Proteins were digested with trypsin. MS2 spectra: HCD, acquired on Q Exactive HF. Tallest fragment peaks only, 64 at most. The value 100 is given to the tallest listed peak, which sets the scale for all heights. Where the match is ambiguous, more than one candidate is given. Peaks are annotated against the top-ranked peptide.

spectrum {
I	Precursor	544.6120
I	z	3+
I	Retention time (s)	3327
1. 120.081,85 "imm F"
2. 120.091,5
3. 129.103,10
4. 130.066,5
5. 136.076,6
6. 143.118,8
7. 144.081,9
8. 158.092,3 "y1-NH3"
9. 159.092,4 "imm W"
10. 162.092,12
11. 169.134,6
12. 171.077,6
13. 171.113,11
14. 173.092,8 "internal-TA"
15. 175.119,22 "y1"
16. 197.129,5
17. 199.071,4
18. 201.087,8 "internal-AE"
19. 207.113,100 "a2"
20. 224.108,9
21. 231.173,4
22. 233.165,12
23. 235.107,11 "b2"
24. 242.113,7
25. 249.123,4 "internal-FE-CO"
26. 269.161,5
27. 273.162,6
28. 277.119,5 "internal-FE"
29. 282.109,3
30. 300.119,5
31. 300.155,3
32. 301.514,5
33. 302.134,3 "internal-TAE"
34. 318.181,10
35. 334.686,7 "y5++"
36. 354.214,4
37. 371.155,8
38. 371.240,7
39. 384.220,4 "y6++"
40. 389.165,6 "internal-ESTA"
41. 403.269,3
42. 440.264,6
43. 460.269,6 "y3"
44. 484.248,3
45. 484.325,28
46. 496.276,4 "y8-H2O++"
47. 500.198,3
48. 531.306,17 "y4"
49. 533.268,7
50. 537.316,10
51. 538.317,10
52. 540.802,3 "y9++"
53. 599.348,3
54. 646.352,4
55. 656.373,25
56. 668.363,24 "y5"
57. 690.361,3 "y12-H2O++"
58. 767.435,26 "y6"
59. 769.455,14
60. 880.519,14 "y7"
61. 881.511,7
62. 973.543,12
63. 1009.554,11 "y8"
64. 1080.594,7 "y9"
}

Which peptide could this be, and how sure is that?
- SFESTAEIVHAWVR (very high)

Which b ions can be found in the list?
b2.

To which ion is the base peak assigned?
m/z 207.113: a2, the first 2 residues (SF), charge 1+, minus CO.

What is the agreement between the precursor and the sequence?
Theoretical m/z 544.6107; mass error +2.3 ppm.